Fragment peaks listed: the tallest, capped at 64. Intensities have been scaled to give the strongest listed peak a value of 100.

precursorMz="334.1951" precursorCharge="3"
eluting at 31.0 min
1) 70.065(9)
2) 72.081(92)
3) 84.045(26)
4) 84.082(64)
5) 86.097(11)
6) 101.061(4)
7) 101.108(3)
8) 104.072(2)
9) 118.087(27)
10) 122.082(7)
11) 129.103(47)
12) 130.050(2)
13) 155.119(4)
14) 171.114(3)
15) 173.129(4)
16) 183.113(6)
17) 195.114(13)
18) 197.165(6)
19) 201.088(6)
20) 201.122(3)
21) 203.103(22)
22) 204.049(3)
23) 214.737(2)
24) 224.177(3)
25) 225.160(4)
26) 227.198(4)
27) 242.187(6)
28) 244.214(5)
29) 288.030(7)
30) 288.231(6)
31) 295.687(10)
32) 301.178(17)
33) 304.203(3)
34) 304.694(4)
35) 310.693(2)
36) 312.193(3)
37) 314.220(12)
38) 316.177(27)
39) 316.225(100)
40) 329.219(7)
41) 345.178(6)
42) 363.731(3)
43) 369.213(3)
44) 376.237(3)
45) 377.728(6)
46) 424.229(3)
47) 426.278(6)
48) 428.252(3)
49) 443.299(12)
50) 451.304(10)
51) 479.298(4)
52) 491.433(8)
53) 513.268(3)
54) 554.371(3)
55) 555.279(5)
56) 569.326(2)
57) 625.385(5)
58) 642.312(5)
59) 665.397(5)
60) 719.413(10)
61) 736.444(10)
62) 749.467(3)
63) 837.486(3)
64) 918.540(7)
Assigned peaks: imm. V = 72.08, imm. K-NH3 = 84.08, y1 = 118.09, imm. E-H2O = 84.05, imm. L/I = 86.10, b7-H2O = 736.44, imm. P = 70.07, b3 = 329.22, b2 = 242.19, b4 = 426.28, b7²⁺ = 377.73, internal-PKAEE = 555.28, b6-NH3²⁺ = 304.69, b2-NH3 = 225.16, b3-NH3 = 312.19, b5 = 554.37, a1 = 101.11, b2-H2O = 224.18, b7-NH3²⁺ = 369.21, b6-H2O²⁺ = 304.20
Potential peptides:
#1 KLSPKAEEV - secure
Elemental formula: C44H77N11O15; Theoretical neutral mass: 999.5601 Da; Share of listed intensity explained: 41%; Backbone bonds with an ion: 6 of 8; From protein: DNA topoisomerase 1 (TOP1, P11387); Species: Homo sapiens; Observed mass: 999.563 Da

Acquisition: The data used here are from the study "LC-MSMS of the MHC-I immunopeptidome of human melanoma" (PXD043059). Taxonomy: Homo sapiens. Conditions of this sample: extract: MHC class I immunoprecipitated peptides. Proteolytic digestion was not part of the sample preparation. Tandem mass spectra were obtained on orbitrap.